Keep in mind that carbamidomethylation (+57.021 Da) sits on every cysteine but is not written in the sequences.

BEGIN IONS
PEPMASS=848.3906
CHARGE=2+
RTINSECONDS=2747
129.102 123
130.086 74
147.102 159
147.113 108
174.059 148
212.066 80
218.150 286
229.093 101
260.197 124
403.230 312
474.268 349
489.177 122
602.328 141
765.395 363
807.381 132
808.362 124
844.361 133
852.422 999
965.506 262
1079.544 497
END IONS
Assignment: [Acetyl]-MNNSQNISYQAGQAK - favoured; alternatively [Acetyl]-MNNSQNLSYQAGQAK - outside chance
Explained peaks for the leading candidate:
| m/z | ion |
|---|---|
| 129.102 | y(1)-H2O |
| 130.086 | y(1)-NH3 |
| 147.113 | y(1) |
| 174.059 | b(1) |
| 218.150 | y(2) |
| 229.093 | internal-NN |
| 403.230 | y(4) |
| 474.268 | y(5) |
| 489.177 | b(4) |
| 602.328 | y(6) |
| 765.395 | y(7) |
| 844.361 | b(7) |
| 852.422 | y(8) |
| 965.506 | y(9) |
| 1079.544 | y(10) |

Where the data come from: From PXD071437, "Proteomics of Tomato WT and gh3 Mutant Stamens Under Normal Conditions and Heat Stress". The sample derives from Solanum lycopersicum. Protease used: trypsin. Data acquired on Q Exactive.